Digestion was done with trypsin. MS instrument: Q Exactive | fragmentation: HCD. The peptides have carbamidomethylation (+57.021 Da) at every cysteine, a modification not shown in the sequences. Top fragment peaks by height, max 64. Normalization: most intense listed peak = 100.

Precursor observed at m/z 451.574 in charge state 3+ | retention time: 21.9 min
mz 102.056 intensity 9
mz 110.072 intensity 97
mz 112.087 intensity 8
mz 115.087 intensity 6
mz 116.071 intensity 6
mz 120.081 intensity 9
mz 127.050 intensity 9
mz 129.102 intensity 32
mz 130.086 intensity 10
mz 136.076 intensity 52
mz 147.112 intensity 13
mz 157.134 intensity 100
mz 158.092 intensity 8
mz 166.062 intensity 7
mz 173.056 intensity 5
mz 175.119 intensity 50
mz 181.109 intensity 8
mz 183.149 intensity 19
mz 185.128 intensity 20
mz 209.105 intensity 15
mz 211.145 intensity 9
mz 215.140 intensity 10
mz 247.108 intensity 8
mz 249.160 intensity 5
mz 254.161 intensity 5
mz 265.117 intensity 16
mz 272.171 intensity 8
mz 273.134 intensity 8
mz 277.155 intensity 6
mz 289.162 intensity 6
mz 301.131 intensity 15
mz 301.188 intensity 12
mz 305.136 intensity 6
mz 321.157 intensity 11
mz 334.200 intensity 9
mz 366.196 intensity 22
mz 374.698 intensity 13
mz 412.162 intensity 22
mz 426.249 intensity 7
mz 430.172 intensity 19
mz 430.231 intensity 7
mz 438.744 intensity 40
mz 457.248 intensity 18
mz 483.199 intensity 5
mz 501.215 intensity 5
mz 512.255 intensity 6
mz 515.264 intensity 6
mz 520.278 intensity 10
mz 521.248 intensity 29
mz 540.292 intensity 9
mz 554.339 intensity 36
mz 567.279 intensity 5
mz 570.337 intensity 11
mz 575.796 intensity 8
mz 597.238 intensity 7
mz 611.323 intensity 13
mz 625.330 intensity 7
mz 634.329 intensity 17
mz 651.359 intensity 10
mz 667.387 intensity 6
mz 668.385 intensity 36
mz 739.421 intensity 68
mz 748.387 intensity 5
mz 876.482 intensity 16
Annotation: 102.06 -> immonium E, 110.07 -> immonium H, 112.09 -> immonium R-NH3, 129.10 -> y1-H2O, 130.09 -> y1-NH3, 136.08 -> immonium Y, 147.11 -> y1, 157.13 -> a2, 181.11 -> HA-CO internal, 185.13 -> b2, 209.11 -> HA internal, 254.16 -> PR internal, 273.13 -> YH-CO internal, 301.13 -> YH internal, 301.19 -> y3, 412.16 -> EYH-H2O internal, 430.17 -> EYH internal, 430.23 -> y8-NH3^2+, 438.74 -> y8^2+, 520.28 -> y9^2+, 554.34 -> y5, 575.80 -> y10-H2O^2+, 651.36 -> y6-NH3, 668.39 -> y6, 739.42 -> y7, 876.48 -> y8
Assignment: ALEYHANPRPGK
ID confidence: very strong
Also possible: none
PTMs: none; Calculated monoisotopic mass: 1351.6997 Da; Matched intensity: 63%; Residues whose order the peaks leave open: A1-L2, P8-R9, P10-G11